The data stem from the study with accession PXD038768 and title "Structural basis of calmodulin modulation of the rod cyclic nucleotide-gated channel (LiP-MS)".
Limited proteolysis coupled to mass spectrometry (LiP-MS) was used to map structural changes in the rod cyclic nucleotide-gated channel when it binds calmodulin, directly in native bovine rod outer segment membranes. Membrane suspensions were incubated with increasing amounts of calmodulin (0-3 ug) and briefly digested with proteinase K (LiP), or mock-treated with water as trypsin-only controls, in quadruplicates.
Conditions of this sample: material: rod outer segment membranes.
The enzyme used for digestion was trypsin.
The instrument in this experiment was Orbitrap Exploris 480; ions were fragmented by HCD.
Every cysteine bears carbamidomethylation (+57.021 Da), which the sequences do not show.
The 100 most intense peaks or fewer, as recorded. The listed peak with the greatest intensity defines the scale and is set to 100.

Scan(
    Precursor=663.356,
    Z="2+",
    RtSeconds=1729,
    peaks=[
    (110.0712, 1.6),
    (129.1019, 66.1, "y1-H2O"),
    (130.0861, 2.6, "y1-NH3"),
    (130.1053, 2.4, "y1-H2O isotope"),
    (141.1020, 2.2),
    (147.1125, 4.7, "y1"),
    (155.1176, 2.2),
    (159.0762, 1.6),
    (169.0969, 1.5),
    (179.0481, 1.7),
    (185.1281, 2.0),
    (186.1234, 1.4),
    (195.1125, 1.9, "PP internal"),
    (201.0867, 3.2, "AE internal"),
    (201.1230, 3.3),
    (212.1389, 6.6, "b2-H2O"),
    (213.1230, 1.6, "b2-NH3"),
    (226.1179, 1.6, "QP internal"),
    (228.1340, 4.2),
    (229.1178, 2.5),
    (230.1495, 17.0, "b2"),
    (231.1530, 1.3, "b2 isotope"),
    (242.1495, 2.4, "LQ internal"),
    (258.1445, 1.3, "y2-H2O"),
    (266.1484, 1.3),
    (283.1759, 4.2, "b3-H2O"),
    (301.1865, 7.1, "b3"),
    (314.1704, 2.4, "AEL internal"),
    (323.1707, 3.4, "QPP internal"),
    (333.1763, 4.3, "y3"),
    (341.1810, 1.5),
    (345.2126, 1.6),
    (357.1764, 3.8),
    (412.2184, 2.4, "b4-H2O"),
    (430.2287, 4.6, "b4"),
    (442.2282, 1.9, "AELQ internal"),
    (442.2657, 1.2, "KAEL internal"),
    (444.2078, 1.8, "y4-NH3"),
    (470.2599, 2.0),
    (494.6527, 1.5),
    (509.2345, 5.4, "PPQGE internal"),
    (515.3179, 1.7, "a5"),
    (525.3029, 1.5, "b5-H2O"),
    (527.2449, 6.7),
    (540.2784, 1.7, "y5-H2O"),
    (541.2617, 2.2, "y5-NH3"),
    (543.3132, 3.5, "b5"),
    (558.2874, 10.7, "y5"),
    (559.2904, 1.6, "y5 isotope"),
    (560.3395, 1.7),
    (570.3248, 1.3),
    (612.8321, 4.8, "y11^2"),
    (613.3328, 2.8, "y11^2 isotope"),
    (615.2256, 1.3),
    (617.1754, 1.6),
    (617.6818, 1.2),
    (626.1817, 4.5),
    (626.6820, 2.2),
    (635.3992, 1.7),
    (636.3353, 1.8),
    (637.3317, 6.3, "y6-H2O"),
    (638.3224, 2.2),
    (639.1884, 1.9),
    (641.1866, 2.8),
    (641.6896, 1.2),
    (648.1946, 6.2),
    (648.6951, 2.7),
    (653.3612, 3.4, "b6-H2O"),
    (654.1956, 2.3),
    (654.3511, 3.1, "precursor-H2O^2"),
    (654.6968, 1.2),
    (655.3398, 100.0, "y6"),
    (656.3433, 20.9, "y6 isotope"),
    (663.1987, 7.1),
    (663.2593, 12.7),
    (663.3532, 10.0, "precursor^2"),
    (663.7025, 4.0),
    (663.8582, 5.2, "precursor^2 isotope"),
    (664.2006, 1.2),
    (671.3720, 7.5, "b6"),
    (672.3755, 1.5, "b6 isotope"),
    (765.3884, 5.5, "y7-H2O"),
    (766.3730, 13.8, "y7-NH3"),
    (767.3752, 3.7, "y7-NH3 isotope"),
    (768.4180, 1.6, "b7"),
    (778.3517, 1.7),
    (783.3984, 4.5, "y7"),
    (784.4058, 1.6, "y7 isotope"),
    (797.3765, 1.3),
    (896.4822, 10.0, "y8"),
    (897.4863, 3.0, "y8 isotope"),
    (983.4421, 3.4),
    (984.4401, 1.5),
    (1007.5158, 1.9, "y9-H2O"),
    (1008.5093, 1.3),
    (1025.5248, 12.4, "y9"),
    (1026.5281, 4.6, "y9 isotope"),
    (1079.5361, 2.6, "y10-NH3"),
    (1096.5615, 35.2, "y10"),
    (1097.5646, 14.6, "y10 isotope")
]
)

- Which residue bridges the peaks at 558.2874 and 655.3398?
  Measured gap 97.0524 versus residue mass 97.0528: a match to proline (P).

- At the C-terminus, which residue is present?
  K (lysine).

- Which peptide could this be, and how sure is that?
  TKAELQPPQGEK
Confidence: near certain